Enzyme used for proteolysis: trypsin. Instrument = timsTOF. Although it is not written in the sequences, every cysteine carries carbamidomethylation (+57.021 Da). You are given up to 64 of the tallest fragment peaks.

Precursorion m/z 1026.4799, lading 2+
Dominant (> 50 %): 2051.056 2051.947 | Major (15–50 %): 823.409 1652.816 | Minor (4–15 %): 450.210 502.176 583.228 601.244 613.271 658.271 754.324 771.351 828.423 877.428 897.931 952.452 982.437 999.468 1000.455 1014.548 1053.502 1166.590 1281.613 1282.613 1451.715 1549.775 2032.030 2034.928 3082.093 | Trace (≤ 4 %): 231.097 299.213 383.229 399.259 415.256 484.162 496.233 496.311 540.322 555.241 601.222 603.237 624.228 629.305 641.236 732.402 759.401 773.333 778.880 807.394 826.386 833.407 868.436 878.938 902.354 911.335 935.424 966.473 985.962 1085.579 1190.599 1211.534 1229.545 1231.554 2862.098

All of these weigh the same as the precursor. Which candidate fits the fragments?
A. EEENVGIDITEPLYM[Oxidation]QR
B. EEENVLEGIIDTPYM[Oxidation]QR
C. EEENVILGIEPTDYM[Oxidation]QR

Selected: A, EEENVGIDITEPLYM[Oxidation]QR.

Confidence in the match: secure
Fragment annotation:
a2	231.097
y3	450.210
b4-H2O	484.162
b4	502.176
b5-H2O	583.228
b5	601.244
y4	613.271
b6-NH3	641.236
b6	658.271
b7-NH3	754.324
b7	771.351
y6	823.409
y7-NH3	935.424
y7	952.452
b9-NH3	982.437
b9	999.468
y8	1053.502
y9	1166.590
b11-H2O	1211.534
b11	1229.545
y10	1281.613
y10 isotope	1282.613
y12	1451.715
prec	2051.947
Probable co-eluting peptide: ILATPPEEDAPSVDITNIR/2 at m/z 1026.03, with b4 399.259, b5 496.311, b9 966.473, y9 1014.548, y15 1652.816